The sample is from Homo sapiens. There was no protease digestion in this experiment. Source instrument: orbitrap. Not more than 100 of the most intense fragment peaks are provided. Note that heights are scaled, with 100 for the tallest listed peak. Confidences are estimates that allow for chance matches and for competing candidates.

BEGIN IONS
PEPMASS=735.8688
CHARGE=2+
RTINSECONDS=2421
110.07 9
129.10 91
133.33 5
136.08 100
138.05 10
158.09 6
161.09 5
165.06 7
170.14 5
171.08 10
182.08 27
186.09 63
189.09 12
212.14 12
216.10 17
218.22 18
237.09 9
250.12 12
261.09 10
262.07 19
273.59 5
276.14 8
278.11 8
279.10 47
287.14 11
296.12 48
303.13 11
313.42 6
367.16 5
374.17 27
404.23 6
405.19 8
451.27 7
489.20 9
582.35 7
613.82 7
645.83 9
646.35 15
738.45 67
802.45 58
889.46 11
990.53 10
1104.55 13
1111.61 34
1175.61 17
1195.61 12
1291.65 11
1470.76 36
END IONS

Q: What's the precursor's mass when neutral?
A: 1469.723 Da, found by subtracting 1.00728 from the m/z and multiplying the difference by 2.

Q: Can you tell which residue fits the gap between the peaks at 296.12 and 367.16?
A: A residue mass of 71.04, that of alanine (A), matches the observed gap of 71.04.

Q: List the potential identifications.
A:
* KM[+15.9949]KELGVSTNANY, probability 99%

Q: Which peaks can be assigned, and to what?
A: 182.08 -> y1, 296.12 -> y2, 367.16 -> y3, 1195.61 -> y11, 276.14 -> b2, 404.23 -> b3, 646.35 -> b5, 802.45 -> b7, 889.46 -> b8, 990.53 -> b9, 1104.55 -> b10, 1175.61 -> b11, 278.11 -> y2-H2O, 279.10 -> y2-NH3, 212.14 -> b2-CH4SO, 738.45 -> b7-CH4SO, 1111.61 -> b11-CH4SO, 287.14 -> internal TNA, 303.13 -> internal STN, 374.17 -> internal STNA, 136.08 -> imm Y

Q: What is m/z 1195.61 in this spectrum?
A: The peak at m/z 1195.61 is the ion y11, which here means the last 11 residues (KELGVSTNANY), charge 1+.